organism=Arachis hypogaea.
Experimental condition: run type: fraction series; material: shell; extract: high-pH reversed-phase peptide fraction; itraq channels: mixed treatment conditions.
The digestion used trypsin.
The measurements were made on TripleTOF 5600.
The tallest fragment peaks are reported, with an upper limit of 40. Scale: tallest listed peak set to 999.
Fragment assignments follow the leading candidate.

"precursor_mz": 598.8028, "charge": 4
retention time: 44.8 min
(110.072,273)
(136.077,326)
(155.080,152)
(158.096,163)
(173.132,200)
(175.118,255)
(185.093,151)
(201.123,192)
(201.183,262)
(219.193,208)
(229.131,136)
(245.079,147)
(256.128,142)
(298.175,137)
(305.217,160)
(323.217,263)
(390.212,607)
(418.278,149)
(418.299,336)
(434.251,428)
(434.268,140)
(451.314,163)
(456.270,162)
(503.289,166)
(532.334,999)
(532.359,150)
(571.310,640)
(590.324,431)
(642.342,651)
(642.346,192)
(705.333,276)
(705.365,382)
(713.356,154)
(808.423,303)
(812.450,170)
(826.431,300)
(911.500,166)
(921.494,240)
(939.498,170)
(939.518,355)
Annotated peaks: 110.072 (immonium H) | 175.118 (y1) | 185.093 (internal PS) | 201.123 (internal SI) | 229.131 (y2-NH3) | 256.128 (internal APS) | 298.175 (internal PSI) | 390.212 (y4) | 434.251 (b1) | 503.289 (y5) | 571.310 (b2) | 590.324 (y6) | 642.346 (b3) | 808.423 (b5-H2O) | 826.431 (b5) | 921.494 (b6-H2O) | 939.518 (b6)
Proposed sequence: [+304.2054]-EHAPSIIFMDEIDSIGSAR
Conf.: secure
Competing matches: none found
Formula: C97[13C]7H166N27[15N]O34S
Mass error: -9.4 ppm
Explained intensity: 45%
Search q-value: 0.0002
Neutral mass: 2391.182 Da
Residues whose order the peaks leave open: P4-S5, I7-D13, G16-A18